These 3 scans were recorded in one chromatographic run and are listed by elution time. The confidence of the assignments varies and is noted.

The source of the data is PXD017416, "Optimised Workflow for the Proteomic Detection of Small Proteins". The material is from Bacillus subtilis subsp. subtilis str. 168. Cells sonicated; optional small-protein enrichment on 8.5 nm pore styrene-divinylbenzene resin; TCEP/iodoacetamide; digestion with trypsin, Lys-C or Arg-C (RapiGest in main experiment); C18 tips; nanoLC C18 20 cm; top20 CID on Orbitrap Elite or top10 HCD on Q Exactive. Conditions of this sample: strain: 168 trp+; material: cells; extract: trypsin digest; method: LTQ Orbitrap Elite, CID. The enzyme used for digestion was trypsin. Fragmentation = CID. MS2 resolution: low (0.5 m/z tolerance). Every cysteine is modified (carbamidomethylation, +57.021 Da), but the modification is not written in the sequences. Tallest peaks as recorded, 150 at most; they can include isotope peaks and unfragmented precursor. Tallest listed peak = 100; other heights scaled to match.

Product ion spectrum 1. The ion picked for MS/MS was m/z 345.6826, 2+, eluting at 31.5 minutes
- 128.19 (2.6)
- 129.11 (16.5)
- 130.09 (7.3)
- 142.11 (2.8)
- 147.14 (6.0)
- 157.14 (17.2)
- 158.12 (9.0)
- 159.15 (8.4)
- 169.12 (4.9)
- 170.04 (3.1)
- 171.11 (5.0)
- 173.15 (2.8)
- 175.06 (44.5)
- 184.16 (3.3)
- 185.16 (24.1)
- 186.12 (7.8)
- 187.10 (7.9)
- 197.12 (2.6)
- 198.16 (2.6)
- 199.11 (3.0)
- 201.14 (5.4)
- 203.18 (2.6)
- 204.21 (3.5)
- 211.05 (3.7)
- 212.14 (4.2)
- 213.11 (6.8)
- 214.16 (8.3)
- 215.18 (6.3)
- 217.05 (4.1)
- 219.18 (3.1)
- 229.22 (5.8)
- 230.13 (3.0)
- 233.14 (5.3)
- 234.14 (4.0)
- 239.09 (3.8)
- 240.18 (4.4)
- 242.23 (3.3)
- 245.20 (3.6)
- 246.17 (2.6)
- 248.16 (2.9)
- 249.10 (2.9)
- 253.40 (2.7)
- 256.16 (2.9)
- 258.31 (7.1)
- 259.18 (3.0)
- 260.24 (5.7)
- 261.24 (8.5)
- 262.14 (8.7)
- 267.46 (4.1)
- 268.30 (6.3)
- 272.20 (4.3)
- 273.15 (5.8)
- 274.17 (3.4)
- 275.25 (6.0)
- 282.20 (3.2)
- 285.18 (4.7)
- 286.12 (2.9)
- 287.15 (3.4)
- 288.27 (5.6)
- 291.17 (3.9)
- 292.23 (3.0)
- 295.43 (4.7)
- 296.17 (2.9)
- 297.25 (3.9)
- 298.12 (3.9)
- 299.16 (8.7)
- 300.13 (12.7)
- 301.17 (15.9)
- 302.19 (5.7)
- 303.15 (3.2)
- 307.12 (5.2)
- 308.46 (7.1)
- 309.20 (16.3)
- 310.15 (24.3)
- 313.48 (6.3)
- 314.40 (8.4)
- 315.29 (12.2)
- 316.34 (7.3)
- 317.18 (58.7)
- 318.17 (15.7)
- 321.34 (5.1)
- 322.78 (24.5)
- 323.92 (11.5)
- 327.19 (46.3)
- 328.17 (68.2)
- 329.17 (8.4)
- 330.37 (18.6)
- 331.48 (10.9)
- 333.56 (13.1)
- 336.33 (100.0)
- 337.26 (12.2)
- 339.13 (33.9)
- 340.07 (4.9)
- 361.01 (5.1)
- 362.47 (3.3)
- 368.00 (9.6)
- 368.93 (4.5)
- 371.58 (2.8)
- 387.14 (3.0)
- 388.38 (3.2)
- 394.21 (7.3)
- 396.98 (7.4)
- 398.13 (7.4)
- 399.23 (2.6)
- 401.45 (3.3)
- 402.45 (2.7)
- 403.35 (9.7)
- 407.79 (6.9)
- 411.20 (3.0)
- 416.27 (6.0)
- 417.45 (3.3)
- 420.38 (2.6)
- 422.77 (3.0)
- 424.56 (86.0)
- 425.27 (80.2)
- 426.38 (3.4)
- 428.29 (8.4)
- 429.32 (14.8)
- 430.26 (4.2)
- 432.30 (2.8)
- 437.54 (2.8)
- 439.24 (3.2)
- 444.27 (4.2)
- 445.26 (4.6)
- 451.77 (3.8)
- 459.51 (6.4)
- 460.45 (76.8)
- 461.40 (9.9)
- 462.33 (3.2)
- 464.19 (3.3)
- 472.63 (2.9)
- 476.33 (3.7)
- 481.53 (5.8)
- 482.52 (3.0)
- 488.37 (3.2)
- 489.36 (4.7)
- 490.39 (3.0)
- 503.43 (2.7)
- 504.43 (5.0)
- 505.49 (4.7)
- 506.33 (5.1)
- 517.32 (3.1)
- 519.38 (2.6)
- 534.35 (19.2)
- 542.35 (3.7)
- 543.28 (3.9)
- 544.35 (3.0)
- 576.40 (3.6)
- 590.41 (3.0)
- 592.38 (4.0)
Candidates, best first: no reliable match

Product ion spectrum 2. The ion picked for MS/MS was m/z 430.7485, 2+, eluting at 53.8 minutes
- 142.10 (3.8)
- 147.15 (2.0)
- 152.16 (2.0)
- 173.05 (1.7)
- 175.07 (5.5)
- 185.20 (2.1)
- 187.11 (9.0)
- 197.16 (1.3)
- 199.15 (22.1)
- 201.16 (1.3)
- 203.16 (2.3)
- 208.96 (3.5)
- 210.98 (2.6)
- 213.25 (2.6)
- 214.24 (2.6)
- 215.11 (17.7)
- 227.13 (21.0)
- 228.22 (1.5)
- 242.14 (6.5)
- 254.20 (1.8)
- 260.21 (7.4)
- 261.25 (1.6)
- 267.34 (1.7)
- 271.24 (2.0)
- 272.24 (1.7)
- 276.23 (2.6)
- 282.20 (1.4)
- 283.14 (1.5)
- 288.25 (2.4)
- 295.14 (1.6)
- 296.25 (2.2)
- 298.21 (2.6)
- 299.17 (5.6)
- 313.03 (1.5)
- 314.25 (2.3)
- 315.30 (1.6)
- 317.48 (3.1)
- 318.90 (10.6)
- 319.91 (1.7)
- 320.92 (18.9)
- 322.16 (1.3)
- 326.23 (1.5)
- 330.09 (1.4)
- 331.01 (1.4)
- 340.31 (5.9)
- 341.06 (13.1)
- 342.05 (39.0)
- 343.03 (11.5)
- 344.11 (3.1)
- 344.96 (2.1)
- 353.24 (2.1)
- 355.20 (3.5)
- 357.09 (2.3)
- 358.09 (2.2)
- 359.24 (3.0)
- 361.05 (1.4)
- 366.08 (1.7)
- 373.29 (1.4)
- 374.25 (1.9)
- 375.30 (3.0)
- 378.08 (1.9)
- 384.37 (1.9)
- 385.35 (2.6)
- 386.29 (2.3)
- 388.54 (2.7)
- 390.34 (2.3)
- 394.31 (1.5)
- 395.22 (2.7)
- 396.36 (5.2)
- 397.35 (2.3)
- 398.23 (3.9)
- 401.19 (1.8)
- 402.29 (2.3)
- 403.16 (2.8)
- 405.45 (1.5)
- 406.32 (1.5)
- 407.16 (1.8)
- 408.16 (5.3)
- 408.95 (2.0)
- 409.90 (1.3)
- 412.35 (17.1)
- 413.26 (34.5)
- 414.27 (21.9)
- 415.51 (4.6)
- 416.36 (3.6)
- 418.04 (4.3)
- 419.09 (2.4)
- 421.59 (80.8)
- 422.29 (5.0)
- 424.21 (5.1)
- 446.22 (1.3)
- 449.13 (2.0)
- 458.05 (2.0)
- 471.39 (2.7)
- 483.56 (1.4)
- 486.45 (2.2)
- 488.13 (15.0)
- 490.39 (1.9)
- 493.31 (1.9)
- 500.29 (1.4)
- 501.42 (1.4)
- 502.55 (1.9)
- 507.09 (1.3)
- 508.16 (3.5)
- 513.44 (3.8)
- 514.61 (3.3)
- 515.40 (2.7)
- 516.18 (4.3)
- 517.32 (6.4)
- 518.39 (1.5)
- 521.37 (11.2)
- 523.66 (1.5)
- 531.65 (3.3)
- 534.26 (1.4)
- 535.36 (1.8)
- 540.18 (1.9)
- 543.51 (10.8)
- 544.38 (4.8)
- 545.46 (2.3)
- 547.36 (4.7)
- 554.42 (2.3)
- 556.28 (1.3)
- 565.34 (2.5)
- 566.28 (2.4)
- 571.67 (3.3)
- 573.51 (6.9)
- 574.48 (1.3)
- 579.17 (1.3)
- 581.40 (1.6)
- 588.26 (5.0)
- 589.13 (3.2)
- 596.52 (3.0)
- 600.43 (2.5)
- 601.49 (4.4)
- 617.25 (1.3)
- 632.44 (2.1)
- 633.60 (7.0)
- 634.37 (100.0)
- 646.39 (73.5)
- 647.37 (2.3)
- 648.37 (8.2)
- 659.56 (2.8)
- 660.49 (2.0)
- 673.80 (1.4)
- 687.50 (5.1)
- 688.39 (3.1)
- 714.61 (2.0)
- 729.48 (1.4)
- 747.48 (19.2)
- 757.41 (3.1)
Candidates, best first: {"ITEAWIK": 0.75, "anything else": 0.25}
Ions assigned:
| m/z | ion |
|---|---|
| 421.59 | p-H2O++ |
| 646.39 | y5 |
| 747.48 | y6 |
| 215.11 | b2 |
| 187.11 | a2 |
| 260.21 | y2 |
| 517.32 | y4 |
| 647.37 | y5 isotope |
| 518.39 | y4 isotope |

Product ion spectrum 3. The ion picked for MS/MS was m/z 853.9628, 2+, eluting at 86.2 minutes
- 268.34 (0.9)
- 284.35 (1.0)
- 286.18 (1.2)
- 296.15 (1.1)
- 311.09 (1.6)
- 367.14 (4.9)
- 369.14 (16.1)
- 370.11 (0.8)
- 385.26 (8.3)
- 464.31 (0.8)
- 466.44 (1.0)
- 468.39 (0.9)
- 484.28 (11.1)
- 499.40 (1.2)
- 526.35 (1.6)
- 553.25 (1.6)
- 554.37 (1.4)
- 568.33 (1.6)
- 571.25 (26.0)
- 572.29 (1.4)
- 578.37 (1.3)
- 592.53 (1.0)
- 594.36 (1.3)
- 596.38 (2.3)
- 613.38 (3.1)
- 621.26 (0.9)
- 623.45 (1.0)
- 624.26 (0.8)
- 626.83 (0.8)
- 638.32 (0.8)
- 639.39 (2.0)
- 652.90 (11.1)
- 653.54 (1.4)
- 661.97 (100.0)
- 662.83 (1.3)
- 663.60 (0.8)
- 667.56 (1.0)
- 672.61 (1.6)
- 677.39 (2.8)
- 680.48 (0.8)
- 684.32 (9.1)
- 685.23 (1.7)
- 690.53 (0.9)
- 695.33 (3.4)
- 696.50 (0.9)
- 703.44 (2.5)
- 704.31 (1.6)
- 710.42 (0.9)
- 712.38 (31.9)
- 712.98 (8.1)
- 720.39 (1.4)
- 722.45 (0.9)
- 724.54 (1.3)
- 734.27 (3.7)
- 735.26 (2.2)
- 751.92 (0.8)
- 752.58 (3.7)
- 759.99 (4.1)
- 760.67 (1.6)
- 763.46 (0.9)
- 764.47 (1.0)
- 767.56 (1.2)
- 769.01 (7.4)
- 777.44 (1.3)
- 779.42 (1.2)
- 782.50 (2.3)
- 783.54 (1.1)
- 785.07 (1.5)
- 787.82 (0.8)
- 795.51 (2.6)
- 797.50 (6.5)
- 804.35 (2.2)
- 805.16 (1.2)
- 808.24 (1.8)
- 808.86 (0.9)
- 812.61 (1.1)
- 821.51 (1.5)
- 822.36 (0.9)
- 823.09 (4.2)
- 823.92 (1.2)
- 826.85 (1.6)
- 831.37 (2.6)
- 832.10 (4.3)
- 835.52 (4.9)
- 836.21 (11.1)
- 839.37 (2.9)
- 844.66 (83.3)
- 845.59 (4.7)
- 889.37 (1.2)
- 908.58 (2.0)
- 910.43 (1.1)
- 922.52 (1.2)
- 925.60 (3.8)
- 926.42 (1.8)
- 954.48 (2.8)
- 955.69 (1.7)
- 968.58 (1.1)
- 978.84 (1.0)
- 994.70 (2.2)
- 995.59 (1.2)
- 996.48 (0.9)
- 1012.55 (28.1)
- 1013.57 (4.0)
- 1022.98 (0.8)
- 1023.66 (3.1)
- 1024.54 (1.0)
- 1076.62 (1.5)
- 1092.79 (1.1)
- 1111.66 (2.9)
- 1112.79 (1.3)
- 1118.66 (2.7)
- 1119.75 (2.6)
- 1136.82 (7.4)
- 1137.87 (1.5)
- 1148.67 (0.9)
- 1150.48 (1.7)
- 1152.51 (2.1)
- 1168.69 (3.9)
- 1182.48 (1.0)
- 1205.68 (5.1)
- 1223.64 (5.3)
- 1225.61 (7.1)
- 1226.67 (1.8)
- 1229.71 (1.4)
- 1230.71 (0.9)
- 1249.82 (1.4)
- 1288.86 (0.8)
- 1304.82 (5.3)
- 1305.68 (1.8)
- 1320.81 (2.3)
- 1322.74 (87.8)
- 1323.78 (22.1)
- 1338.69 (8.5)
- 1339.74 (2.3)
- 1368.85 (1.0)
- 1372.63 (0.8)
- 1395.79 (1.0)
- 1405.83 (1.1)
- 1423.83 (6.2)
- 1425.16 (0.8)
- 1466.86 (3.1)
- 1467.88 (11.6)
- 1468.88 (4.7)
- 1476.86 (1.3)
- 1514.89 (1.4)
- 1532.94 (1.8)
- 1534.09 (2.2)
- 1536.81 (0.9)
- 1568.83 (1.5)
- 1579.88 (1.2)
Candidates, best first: unassigned